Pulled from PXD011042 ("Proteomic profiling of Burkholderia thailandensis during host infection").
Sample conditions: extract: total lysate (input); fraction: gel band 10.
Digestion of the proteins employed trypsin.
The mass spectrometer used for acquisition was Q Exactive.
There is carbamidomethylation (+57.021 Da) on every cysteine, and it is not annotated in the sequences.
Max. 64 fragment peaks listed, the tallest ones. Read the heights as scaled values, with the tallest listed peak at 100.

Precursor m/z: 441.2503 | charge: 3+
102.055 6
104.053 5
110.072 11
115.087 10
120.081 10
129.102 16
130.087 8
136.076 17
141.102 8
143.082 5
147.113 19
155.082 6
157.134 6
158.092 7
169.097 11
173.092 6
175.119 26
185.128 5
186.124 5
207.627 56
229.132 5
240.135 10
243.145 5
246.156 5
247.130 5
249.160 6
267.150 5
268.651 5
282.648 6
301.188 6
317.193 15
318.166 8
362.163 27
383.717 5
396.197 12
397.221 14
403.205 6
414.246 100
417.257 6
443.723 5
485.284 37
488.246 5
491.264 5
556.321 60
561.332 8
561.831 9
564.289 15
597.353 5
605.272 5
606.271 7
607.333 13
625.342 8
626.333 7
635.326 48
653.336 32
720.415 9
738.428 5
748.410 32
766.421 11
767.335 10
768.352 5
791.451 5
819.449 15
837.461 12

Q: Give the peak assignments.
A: a1 at 102.055; internal AA-CO at 115.087; internal PA-CO at 141.102; internal AA at 143.082; internal AI-CO at 157.134; y1-NH3 at 158.092; internal PA at 169.097; a2 at 173.092; y1 at 175.119; internal AI at 185.128; y4²⁺ at 207.627; y2-NH3 at 229.132; internal PAA at 240.135; y5²⁺ at 243.145; y2 at 246.156; b5-H2O²⁺ at 247.130; b6-H2O²⁺ at 282.648; y3 at 317.193; b7-H2O²⁺ at 318.166; b8²⁺ at 383.717; b4-H2O at 396.197; y4-NH3 at 397.221; y4 at 414.246; y5 at 485.284; y6 at 556.321; y12²⁺ at 561.332; y12²⁺+i at 561.831; b6-H2O at 564.289; a7 at 625.342; b7-H2O at 635.326; b7 at 653.336; a8 at 738.428; b8-H2O at 748.410; b8 at 766.421; b9-H2O at 819.449; b9 at 837.461

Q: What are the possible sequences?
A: EAGRPAAIAAPAAR - almost certain